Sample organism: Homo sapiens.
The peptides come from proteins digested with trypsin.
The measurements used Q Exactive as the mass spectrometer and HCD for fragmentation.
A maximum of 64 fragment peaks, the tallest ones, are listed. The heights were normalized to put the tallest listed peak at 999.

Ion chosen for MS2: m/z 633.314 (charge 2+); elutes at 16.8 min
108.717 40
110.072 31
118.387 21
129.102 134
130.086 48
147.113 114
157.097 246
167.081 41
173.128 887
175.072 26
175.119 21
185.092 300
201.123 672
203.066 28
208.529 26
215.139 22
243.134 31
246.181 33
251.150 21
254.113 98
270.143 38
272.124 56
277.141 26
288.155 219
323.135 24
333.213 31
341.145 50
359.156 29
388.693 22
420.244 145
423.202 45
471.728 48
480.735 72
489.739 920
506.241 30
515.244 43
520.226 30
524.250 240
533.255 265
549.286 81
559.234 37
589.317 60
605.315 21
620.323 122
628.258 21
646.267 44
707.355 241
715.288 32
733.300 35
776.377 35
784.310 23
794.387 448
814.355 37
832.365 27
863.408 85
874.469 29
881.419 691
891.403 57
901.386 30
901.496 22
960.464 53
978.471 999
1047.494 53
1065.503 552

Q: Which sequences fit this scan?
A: SLSPSSSAESSVK - 99%

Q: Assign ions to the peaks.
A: y1 at 147.113; y2 at 246.181; y3 at 333.213; y4 at 420.244; y5 at 549.286; y6 at 620.323; y7 at 707.355; y8 at 794.387; y9 at 881.419; y10 at 978.471; y10 2+ at 489.739; y11 at 1065.503; y11 2+ at 533.255; b2 at 201.123; b3 at 288.155; y1-H2O at 129.102; y1-NH3 at 130.086; y8-H2O at 776.377; y8-H2O 2+ at 388.693; y9-H2O at 863.408; y10-H2O at 960.464; y10-H2O 2+ at 480.735; y11-H2O at 1047.494; y11-H2O 2+ at 524.250; b3-H2O at 270.143; a2 at 173.128; SP-CO internal at 157.097; SP-H2O internal at 167.081; SS internal at 175.072; SP internal at 185.092; SPS-H2O internal at 254.113; SPS internal at 272.124; SPSS internal at 359.156; PSSSAE internal at 559.234